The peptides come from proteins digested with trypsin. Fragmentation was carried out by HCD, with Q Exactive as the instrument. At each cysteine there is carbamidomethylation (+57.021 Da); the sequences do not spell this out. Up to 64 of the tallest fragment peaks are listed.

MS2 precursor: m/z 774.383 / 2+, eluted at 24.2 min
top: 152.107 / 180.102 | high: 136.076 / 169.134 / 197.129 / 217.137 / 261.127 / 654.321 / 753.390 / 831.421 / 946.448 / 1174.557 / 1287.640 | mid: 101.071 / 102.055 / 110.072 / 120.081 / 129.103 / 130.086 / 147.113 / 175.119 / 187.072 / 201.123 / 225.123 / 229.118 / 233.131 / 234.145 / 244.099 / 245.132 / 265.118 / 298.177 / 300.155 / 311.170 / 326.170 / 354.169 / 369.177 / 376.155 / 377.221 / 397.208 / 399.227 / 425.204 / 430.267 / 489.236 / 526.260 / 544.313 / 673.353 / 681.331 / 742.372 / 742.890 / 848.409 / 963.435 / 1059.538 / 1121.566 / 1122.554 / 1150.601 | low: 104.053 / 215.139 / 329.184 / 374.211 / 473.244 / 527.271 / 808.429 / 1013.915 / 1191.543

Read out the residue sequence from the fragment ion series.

The precursor ion at m/z 774.383 carries charge 2+, so its neutral mass is 1546.751 Da.

Series: y; read from: C-terminus; start: water plus a proton (19.018):
y1 147.113: +128.095 = K
y2 234.145: +87.032 = S
y(n) 430.267: +196.122 = a gap that may be P + V (this step gives no order)
y(n) 544.313: +114.046 = N
y(n) 673.353: +129.040 = E
y(n) 831.421: +158.068 = a gap that may be A + S, or G + T (this step gives no order)
y(n) 946.448: +115.027 = D
y(n) 1059.538: +113.090 = L/I
y(n) 1174.557: +115.019 = D
y(n) 1287.640: +113.083 = L/I
Intact peptide (MH+) less the final y ion: 260.12 = a gap that may be L/I + M(+15.99), or P + Y (this step gives no order)

b series read N-terminus first; origin at a proton (1.007):
b2 261.127: +260.120 = a gap that may be L/I + M(+15.99), or P + Y (this step gives no order)
b3 374.211: +113.084 = L/I
b4 489.236: +115.025 = D

Combined: (260.120 Da)LDLD(158.068 Da)EN(196.122 Da)SK. These steps give only the mass of each gap. Leu and Ile weigh the same, so both are written L.

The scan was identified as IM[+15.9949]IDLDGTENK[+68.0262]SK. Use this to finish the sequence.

IM[+15.9949] accounts for the 260.120 gap (calc. 260.119).
GT accounts for the 158.068 gap (calc. 158.069).
K[+68.0262] accounts for the 196.122 gap (calc. 196.121).
Total: 1546.755 Da calculated, 1546.751 Da from the precursor.

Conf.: 0.99
Fragment ions:
m/z 147.113: y1+
m/z 234.145: y2+
m/z 430.267: y3+
m/z 544.313: y4+
m/z 673.353: y5+
m/z 831.421: y7+
m/z 946.448: y8+
m/z 1059.538: y9+
m/z 1174.557: y10+
m/z 1287.640: y11+
m/z 261.127: b2+
m/z 374.211: b3+
m/z 489.236: b4+
m/z 129.103: y1-H2O+
m/z 130.086: y1-NH3+
m/z 197.129: b2-CH4SO+
m/z 233.131: a2+
m/z 376.155: internal-M[+15.9949]ID
m/z 102.055: immonium E
m/z 104.053: immonium M